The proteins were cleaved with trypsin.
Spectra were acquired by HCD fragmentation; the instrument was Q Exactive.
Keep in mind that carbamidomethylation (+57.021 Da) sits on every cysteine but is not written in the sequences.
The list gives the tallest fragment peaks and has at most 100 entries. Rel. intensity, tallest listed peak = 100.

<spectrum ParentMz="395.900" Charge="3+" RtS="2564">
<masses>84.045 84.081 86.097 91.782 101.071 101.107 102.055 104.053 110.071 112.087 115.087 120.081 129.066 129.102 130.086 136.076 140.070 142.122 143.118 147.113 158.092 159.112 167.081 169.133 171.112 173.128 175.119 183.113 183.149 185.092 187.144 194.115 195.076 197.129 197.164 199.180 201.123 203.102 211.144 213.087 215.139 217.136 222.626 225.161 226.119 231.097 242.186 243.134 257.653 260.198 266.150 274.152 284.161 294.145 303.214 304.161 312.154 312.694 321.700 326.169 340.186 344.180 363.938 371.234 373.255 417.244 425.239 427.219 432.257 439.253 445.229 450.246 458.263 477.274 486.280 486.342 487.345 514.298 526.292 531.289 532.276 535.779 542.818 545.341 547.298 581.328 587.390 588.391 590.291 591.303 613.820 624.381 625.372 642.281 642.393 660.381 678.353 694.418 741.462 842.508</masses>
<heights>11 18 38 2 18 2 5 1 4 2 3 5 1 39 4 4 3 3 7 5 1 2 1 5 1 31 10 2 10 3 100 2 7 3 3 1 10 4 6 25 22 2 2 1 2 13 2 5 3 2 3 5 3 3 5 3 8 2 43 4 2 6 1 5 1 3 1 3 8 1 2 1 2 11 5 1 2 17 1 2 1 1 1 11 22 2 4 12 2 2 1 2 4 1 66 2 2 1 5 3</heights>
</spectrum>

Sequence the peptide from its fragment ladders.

The uncharged mass of the precursor at m/z 395.900 (3+) is 1184.678 Da.

y series, C-terminal end first, starting from the mass of water plus a proton (19.018):
y1 147.113: +128.095 = K
y2 303.214: +156.101 = R
y3 432.257: +129.043 = E
y4 545.341: +113.084 = L/I
y5 642.393: +97.052 = P
y6 741.462: +99.069 = V
y7 842.508: +101.046 = T
Between the last y ion and the whole peptide (MH+): 343.18 = residues left unassigned

b ladder, read from the N-terminal end, beginning with a proton (1.007):
b2 215.139: +214.132 = possibly L/I + T (order not shown)
b3 344.180: +129.041 = E
b4 445.229: +101.049 = T

These singly charged ions give only part of the sequence: (214.132 Da)ETVPLERK. L stands for leucine or isoleucine, which have the same mass.

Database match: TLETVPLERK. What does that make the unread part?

The gap of 214.132 is TL, calculated 214.132.
Its calculated mass is 1184.676 Da, and the precursor gives 1184.678.

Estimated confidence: 99%
Fragment annotation: [(84.045, "imm E-18"), (84.081, "imm K-17"), (86.097, "imm L/I"), (101.107, "imm K"), (102.055, "imm E"), (112.087, "imm R-17"), (129.102, "y1-18"), (130.086, "y1-17"), (147.113, "y1"), (173.128, "internal TV-28"), (183.113, "internal TV-18"), (183.149, "internal PL-28"), (187.144, "a2"), (197.129, "b2-18"), (201.123, "internal TV"), (203.102, "internal ET-28"), (211.144, "internal PL"), (213.087, "internal ET-18"), (215.139, "b2"), (231.097, "internal ET"), (243.134, "internal LE"), (303.214, "y2"), (312.694, "y5-18^2"), (321.700, "y5^2"), (326.169, "b3-18"), (340.186, "internal PLE"), (344.180, "b3"), (371.234, "y6^2"), (427.219, "b4-18"), (432.257, "y3"), (439.253, "internal VPLE"), (445.229, "b4"), (477.274, "y8-18^2"), (486.280, "y8^2"), (526.292, "b5-18"), (542.818, "y9^2"), (545.341, "y4"), (624.381, "y5-18"), (625.372, "y5-17"), (642.393, "y5"), (741.462, "y6"), (842.508, "y7")]